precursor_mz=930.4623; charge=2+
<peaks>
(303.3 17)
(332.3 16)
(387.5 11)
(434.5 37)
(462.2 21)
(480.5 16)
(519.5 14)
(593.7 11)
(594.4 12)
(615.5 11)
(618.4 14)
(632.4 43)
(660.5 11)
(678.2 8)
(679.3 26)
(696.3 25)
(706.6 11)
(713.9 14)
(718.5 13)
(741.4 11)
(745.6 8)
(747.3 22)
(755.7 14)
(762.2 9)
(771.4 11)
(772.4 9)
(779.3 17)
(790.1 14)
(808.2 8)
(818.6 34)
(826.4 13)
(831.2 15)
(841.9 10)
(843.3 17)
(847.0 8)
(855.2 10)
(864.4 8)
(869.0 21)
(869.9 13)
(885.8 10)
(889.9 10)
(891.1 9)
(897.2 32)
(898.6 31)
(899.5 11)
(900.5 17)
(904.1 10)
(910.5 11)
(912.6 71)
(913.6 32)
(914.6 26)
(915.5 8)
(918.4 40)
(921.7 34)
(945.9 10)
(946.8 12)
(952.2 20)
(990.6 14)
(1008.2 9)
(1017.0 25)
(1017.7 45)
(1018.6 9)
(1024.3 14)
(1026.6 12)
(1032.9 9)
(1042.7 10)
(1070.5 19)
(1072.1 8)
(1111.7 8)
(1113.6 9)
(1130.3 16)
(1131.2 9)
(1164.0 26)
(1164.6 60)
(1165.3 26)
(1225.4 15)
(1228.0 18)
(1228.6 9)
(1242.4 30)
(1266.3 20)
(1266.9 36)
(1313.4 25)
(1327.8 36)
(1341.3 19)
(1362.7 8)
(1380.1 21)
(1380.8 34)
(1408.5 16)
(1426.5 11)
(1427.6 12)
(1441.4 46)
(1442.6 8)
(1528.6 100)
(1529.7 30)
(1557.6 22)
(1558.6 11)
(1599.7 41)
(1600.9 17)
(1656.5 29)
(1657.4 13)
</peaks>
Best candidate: M[+15.9949]LASNYFAQAEALMVGK (90%)
Error: +7.7 ppm | Share of listed intensity explained: 40% | Backbone bonds with an ion: 12 of 16 | Neutral mass: 1858.910 Da
Peak assignments: 303.3 is y3, 332.3 is b3, 434.5 is y4, 618.4 is y6, 678.2 is b6-H2O, 679.3 is b6-NH3, 696.3 is b6, 747.3 is y7, 818.6 is y8, 826.4 is b7-NH3, 843.3 is b7, 921.7 is prec-H2O²⁺, 1017.7 is y10, 1018.6 is y10 13C, 1113.6 is b10, 1164.6 is y11, 1225.4 is b11-NH3, 1242.4 is b11, 1313.4 is b12, 1327.8 is y12, 1426.5 is b13, 1427.6 is b13 13C, 1441.4 is y13, 1528.6 is y14, 1529.7 is y14 13C, 1557.6 is b14, 1558.6 is b14 13C, 1599.7 is y15, 1600.9 is y15 13C

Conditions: The sample comes from Verticillium longisporum. Sample conditions: strain: Vl43; material: culture supernatant (exoproteome); medium: simulated xylem medium; time: 4 days in test medium after 4 days pre-culture. Proteins were subjected to digestion with trypsin. The spectra come from LTQ Orbitrap Velos, and fragmentation was by CID. Expect fragment mass errors of up to 0.5 m/z.